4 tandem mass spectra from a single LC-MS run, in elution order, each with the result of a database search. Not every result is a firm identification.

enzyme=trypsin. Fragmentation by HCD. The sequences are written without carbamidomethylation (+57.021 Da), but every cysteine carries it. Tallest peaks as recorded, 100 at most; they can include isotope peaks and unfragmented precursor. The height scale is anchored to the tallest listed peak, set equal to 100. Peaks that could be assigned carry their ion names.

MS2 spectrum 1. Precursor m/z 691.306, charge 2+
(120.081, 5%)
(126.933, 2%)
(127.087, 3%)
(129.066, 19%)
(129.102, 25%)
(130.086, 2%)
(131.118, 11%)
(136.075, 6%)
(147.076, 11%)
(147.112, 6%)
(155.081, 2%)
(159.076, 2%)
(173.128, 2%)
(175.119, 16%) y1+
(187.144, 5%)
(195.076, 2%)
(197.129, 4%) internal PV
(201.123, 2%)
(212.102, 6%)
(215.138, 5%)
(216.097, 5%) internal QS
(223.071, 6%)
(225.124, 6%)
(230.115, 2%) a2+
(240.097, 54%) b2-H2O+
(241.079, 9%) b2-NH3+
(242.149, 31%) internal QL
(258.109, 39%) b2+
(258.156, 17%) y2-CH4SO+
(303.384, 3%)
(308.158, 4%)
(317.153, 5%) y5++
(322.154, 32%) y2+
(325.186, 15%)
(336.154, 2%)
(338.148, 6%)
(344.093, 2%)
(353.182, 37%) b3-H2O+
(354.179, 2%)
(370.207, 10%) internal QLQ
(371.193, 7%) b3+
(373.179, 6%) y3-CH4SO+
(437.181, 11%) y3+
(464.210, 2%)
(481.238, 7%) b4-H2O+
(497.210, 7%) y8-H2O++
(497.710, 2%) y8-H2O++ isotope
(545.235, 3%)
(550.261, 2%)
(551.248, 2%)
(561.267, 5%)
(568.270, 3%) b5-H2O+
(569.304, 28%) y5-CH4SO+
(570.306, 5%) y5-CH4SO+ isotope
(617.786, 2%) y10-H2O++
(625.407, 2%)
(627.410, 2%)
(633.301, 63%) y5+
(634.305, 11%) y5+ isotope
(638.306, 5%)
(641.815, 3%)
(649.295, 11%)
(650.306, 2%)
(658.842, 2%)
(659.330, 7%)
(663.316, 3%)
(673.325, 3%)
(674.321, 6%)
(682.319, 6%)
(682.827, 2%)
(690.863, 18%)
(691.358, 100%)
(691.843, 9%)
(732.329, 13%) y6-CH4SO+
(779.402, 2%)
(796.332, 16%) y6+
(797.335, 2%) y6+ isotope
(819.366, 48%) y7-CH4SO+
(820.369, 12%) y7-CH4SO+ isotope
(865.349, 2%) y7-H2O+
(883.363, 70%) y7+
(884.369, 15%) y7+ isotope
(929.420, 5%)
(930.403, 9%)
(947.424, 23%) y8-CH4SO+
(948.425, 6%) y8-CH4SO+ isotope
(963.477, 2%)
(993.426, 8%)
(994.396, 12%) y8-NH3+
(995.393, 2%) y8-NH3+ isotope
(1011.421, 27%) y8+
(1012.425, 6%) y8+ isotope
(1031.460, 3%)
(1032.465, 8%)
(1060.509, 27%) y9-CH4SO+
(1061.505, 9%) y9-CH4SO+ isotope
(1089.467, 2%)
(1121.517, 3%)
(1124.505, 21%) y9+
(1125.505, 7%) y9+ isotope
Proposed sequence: EQLQSM[+31.9898]PVDM[+15.9949]R (good, 90%)
Monoisotopic mass: 1380.6014 Da
Explained intensity: 65%
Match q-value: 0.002

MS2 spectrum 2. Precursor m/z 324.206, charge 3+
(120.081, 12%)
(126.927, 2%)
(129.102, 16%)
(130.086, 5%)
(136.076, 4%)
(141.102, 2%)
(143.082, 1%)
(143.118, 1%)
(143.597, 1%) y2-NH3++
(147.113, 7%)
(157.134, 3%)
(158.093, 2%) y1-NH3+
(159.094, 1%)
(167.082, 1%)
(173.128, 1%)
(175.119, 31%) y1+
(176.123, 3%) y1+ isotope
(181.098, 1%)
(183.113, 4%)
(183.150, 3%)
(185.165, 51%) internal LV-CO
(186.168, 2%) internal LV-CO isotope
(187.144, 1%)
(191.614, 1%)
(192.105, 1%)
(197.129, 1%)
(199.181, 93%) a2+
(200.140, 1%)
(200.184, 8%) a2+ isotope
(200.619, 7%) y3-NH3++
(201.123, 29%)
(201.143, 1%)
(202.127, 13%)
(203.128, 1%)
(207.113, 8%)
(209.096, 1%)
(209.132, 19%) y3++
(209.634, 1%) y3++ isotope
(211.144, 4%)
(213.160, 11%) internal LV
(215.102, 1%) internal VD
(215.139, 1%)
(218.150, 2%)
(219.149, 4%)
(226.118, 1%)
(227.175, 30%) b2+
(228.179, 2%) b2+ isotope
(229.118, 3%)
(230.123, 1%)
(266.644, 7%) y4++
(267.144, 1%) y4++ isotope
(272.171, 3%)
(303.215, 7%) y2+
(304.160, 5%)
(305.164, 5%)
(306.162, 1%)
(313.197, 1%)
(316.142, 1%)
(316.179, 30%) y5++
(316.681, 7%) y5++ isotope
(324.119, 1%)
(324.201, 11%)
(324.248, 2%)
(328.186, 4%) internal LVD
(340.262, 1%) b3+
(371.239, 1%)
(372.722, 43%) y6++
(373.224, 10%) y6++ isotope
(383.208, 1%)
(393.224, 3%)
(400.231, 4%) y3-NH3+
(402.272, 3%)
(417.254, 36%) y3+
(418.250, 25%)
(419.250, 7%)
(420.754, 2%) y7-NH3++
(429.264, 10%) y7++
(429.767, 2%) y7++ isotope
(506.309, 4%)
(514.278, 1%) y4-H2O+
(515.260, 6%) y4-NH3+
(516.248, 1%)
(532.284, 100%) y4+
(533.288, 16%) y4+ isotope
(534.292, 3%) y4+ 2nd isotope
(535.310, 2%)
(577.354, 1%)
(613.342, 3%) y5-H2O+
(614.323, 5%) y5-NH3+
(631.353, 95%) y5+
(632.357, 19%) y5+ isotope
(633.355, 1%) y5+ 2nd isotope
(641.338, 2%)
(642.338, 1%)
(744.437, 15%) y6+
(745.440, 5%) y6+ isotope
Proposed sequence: LLLVDNKR (firm, 99%)
Monoisotopic mass: 969.5971 Da
Explained intensity: 76%
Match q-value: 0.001

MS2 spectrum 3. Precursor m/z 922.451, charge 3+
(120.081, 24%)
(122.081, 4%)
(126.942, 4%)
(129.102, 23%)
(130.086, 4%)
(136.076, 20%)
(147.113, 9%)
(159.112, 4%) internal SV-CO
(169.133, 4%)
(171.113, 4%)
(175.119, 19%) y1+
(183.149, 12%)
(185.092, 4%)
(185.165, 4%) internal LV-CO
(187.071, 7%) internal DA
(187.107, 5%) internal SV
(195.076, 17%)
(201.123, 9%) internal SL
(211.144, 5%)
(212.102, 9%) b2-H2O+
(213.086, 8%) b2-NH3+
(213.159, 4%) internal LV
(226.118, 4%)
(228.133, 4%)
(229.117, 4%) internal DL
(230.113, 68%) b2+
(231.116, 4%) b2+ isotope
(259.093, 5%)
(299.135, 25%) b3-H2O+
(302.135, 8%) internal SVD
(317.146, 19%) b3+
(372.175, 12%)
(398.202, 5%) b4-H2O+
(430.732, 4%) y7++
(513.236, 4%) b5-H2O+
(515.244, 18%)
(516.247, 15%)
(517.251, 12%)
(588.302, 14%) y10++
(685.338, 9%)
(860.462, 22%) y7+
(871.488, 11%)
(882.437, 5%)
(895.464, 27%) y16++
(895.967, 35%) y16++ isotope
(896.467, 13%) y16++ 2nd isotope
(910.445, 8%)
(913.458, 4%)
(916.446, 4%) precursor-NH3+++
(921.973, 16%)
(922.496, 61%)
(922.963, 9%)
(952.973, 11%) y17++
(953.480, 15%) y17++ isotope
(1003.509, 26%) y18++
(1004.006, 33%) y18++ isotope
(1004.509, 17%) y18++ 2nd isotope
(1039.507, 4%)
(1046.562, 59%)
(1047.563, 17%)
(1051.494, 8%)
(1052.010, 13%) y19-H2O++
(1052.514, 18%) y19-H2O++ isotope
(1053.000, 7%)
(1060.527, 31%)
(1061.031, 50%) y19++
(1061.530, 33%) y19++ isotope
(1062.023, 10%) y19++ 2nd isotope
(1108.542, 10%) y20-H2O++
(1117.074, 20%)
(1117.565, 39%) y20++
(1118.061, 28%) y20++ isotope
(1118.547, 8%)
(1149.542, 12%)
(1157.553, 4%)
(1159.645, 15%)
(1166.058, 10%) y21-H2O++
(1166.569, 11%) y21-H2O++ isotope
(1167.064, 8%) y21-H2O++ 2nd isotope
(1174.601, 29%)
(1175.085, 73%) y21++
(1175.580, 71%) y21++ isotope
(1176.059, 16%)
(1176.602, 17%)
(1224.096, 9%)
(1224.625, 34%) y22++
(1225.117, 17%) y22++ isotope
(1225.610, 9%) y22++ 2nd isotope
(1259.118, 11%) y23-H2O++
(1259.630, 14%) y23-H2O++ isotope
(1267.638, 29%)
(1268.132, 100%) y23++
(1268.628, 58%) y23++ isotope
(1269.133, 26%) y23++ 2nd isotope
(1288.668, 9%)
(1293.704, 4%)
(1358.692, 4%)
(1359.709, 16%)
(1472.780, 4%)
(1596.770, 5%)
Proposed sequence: TQSVDLN[+0.9840]TDTSLVVDISDALSERER with an M+1 precursor (good, 90%)
Monoisotopic mass: 2763.3410 Da
Explained intensity: 62%

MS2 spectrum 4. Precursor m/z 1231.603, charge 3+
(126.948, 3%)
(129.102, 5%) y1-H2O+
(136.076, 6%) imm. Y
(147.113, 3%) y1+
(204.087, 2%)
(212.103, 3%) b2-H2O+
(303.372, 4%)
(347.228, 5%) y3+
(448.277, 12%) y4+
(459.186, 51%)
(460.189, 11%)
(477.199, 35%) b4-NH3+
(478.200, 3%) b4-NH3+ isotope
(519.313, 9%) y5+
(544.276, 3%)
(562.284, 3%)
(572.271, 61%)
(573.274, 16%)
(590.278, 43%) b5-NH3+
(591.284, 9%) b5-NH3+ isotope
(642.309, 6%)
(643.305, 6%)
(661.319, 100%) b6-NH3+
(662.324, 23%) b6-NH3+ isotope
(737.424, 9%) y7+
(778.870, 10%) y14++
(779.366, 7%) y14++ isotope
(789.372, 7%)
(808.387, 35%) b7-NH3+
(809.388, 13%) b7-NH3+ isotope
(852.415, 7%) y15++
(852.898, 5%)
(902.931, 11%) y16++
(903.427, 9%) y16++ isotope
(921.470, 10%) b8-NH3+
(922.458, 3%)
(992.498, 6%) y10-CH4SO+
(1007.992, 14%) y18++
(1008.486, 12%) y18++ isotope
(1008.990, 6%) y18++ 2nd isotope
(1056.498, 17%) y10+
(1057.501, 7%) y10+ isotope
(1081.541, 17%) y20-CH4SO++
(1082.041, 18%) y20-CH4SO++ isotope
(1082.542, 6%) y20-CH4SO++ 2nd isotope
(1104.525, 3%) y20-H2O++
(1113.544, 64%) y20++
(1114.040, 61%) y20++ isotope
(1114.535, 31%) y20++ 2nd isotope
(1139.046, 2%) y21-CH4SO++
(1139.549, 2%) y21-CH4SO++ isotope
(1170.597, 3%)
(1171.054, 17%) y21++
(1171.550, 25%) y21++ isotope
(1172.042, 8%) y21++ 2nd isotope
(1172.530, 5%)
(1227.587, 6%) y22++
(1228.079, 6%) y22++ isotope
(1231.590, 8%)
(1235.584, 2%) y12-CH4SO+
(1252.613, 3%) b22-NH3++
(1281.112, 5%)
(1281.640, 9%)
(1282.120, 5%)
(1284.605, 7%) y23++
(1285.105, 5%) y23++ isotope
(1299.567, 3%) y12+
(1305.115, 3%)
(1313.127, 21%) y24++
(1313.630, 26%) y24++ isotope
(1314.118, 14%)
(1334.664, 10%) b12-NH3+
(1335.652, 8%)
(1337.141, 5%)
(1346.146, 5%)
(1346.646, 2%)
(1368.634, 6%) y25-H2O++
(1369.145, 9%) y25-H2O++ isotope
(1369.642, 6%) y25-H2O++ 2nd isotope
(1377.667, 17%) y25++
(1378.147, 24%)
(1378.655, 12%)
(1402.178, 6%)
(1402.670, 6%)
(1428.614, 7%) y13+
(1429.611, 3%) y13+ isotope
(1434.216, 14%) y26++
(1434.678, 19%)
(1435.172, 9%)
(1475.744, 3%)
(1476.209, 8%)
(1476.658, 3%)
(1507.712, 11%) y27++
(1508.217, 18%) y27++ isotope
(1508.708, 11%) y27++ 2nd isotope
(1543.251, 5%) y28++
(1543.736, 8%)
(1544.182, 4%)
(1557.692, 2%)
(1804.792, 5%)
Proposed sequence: QTYTLAFIEGNLDPNPITFKEQDGM[+15.9949]DFAATTVK with an M+1 precursor (tentative, 50%); else Q[+0.9840]TYTLAFIEGNLDPNPITFKEQDGM[+15.9949]DFAATTVK (tentative, 50%)
The extra dalton could be deamidation or an isotope peak.